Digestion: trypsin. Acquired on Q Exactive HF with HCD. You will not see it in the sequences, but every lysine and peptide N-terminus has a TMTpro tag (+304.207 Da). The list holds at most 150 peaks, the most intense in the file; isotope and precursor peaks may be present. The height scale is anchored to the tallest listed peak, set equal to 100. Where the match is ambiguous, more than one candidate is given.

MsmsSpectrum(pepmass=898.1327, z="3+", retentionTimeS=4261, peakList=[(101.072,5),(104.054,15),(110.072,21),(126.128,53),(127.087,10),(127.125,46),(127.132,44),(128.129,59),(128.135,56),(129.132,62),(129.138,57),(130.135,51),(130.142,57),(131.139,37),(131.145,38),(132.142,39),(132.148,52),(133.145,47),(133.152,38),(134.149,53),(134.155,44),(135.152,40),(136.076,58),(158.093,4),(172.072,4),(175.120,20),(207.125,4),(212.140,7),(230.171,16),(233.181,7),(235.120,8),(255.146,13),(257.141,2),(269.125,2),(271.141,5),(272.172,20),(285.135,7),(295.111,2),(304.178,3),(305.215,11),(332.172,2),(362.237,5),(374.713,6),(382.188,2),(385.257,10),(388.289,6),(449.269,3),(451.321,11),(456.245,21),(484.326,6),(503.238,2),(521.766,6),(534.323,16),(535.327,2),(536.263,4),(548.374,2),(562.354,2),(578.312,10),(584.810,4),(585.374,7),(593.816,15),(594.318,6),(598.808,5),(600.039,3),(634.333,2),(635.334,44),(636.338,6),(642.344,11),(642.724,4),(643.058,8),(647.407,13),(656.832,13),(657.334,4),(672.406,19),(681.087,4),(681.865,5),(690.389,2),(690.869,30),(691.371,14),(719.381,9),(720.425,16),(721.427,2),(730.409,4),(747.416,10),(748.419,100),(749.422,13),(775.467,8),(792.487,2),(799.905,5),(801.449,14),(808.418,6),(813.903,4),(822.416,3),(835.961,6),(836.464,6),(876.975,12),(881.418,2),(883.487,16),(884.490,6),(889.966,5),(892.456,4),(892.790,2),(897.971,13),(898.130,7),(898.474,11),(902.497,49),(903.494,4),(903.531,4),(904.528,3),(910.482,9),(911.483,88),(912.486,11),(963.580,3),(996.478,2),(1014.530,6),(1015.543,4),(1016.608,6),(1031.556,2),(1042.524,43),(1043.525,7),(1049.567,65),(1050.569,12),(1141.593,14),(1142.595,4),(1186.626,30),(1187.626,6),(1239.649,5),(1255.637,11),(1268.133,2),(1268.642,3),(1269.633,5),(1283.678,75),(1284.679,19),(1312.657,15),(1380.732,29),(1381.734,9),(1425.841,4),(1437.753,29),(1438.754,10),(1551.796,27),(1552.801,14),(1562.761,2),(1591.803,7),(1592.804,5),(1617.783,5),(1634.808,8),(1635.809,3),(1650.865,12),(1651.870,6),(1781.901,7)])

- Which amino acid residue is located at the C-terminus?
  Arginine, R.

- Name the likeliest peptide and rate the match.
  1) GSEGLYMVNGPPHFTESTVLPR 99%

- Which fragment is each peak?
  m/z 104.05: imm M
m/z 110.07: imm H
m/z 126.13: tag reporter
m/z 127.13: tag reporter
m/z 127.13: tag reporter
m/z 128.13: tag reporter
m/z 128.14: tag reporter
m/z 129.13: tag reporter
m/z 129.14: tag reporter
m/z 130.14: tag reporter
m/z 130.14: tag reporter
m/z 131.14: tag reporter
m/z 131.15: tag reporter
m/z 132.14: tag reporter
m/z 132.15: tag reporter
m/z 133.15: tag reporter
m/z 133.15: tag reporter
m/z 134.15: tag reporter
m/z 134.16: tag reporter
m/z 135.15: tag reporter
m/z 136.08: imm Y
m/z 158.09: y1-NH3
m/z 172.07: int. NG
m/z 175.12: y1
m/z 207.13: int. PH-CO
m/z 235.12: int. PH
m/z 255.15: y2-NH3
m/z 257.14: int. HF-CO
m/z 269.13: int. NGP
m/z 271.14: int. VNG
m/z 272.17: y2
m/z 285.14: int. HF
m/z 295.11: int. YM
m/z 305.22: intact tag
m/z 332.17: int. PPH
m/z 362.24: b1
m/z 382.19: int. PHF
m/z 385.26: y3
m/z 449.27: b2
m/z 484.33: y4
m/z 578.31: b3
m/z 584.81: y10-H2O++
m/z 585.37: y5
m/z 593.82: y10++
m/z 594.32: y10++ 13C
m/z 635.33: b4
m/z 636.34: b4 13C
m/z 642.34: y11++
m/z 672.41: y6
m/z 681.87: y12-H2O++
m/z 690.87: y12++
m/z 691.37: y12++ 13C
m/z 719.38: y13++
m/z 720.43: a5
m/z 721.43: a5 13C
m/z 730.41: b5-H2O
m/z 748.42: b5
m/z 749.42: b5 13C
m/z 801.45: y7
m/z 813.90: b13-NH3++
m/z 822.42: b13++
m/z 883.49: a6
m/z 884.49: a6 13C
m/z 892.46: p-NH3+++
m/z 892.79: p-NH3+++ 13C
m/z 898.13: p+++
m/z 902.50: y8
m/z 903.49: y8 13C
m/z 911.48: b6
m/z 912.49: b6 13C
m/z 1014.53: a7
m/z 1031.56: y9-H2O
m/z 1042.52: b7
m/z 1043.53: b7 13C
m/z 1049.57: y9
m/z 1050.57: y9 13C
m/z 1141.59: b8
m/z 1142.60: b8 13C
m/z 1186.63: y10
m/z 1187.63: y10 13C
m/z 1255.64: b9
m/z 1283.68: y11
m/z 1284.68: y11 13C
m/z 1312.66: b10
m/z 1380.73: y12
m/z 1381.73: y12 13C
m/z 1437.75: y13
m/z 1438.75: y13 13C
m/z 1551.80: y14
m/z 1552.80: y14 13C
m/z 1650.87: y15
m/z 1651.87: y15 13C
m/z 1781.90: y16

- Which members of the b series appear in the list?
  b1, b2, b3, b4, b5, b6, b7, b8, b9, b10 and b13.

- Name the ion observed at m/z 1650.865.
  The m/z 1650.865 peak is y15, meaning the last 15 residues (VNGPPHFTESTVLPR), charge 1+.

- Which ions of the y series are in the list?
  y1, y2, y3, y4, y5, y6, y7, y8, y9, y10, y11, y12, y13, y14, y15 and y16.

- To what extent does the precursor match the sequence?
  Theory gives m/z 898.1290; the error is then +4.1 ppm.